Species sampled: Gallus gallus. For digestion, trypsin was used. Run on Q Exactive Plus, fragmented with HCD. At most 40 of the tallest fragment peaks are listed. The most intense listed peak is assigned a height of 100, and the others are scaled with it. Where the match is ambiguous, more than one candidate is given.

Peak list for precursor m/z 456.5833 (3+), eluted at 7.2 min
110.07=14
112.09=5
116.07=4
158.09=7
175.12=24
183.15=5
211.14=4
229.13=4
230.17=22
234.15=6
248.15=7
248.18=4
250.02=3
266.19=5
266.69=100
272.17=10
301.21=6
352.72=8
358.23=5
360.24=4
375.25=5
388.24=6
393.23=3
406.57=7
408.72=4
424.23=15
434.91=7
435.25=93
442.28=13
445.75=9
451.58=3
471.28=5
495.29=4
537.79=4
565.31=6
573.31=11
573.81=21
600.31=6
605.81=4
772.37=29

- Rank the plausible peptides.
  1) (+229.16)-ASM(+15.99)EGDK(+229.16)R (very strong, 99%)

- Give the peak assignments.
  m/z 175.12: y(1) +R
m/z 266.69: y(2)²⁺ +K(+229.16)
m/z 352.72: y(4)²⁺ +GD
m/z 301.21: b(1) +(+229.16)-A
m/z 388.24: b(2) +S
m/z 158.09: y(1)-NH3
m/z 408.72: y(5)-NH3²⁺
m/z 471.28: b(3)-CH4SO
m/z 600.31: b(4)-CH4SO
m/z 772.37: b(6)-CH4SO
m/z 360.24: a(2)
m/z 435.25: parent-CH4SO³⁺
m/z 112.09: imm(R-NH3)
m/z 230.17: tag ion

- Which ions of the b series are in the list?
  b1 and b2.

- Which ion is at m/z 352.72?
  What appears at m/z 352.72 is y(4)²⁺, namely the last 4 residues (GDKR), charge 2+.